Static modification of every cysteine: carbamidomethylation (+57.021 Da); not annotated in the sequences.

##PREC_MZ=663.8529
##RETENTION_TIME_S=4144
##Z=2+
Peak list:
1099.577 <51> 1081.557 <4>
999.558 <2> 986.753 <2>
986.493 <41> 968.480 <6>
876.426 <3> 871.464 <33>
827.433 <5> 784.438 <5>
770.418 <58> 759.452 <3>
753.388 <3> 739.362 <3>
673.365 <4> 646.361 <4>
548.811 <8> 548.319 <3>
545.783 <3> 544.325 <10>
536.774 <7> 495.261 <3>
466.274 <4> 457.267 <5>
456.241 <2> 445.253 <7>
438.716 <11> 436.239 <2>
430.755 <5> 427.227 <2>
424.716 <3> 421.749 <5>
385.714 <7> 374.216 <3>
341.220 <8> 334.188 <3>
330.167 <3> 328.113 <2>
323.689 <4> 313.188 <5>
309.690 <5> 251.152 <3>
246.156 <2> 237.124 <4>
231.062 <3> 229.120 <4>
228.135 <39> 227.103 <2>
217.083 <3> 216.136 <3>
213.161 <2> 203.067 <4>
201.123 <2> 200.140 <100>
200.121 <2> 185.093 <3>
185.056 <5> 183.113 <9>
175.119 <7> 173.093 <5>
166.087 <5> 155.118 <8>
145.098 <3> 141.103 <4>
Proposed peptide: NILDTPEVAQAR
Estimated probability: 99%
Modifications: none; Molecular formula: C56H95N17O20; Mass error: -2.0 ppm; Explained intensity: 71%; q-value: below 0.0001; Protein match: Pupal cuticle protein (PCP, P42852); Position in protein: 36-47; Taxon: Bombyx mori; Residues whose order the peaks leave open: N1-I2
Ions assigned: a2 (200.140); y7 (770.418); y10 (1099.577); y9 (986.493); b2 (228.135); y8 (871.464); y5 (544.325); b3 (341.220); y1 (175.119); y7²⁺ (385.714); y4 (445.253); y9-H2O (968.480); b10 (1081.557); LD internal (229.120); y6 (673.365); DT internal (217.083); LDT internal (330.167); y3 (374.216); y7-NH3 (753.388); y8-H2O²⁺ (427.227); y8²⁺ (436.239); PE internal (227.103); LD-CO internal (201.123); y2 (246.156)

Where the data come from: The biological source of the sample is Bombyx mori. Conditions of this sample: material: whole animal; time: pupa, day 3 post-pupation; stage: pupa. Cleavage enzyme: trypsin. Acquired on Orbitrap Exploris 480 with HCD.